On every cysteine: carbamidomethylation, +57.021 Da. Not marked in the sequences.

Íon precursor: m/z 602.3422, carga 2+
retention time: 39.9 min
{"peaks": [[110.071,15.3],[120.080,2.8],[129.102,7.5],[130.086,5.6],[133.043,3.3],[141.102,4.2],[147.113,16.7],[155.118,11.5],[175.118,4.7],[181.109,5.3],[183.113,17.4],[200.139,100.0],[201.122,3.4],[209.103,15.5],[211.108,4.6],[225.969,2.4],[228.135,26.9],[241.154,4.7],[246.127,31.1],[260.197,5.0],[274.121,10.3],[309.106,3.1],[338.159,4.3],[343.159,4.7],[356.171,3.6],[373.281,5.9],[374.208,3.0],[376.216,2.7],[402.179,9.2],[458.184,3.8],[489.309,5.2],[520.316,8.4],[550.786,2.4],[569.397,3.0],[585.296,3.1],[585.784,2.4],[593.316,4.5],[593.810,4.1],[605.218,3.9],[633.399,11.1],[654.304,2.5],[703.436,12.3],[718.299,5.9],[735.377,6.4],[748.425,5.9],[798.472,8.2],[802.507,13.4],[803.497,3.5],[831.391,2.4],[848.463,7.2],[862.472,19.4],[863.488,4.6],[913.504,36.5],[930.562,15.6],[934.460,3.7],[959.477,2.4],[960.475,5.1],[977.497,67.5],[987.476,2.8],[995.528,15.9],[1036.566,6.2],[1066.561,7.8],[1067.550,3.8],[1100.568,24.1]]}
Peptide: CLQVTLLQTK
Probability correct: 0.99
Precursor error: +0.5 ppm
Cleavages seen: 6 of 9
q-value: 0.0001
Neutral mass: 1202.670 Da
Order not fixed by the main ion series: C1-L2, T5-L6, Q8-T9
Labelled peaks:
129.102 → y1-18
130.086 → y1-17
133.043 → a1
147.113 → y1
246.127 → a2
274.121 → b2
376.216 → y3
402.179 → b3
489.309 → y4
703.436 → y6
802.507 → y7
930.562 → y8
Probable co-eluting peptide: NLDNDIM(ox)LIK (2+), giving b2 228.135, y2 260.197, b3 343.159, y3 373.281, y4 520.316, y5 633.399, y6 748.425, y7 862.472, y8 977.497

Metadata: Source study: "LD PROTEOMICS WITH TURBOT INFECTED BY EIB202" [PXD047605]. This one is from Scophthalmus maximus. The protein sample was treated with trypsin for digestion. Spectra were recorded on Q Exactive HF using HCD fragmentation.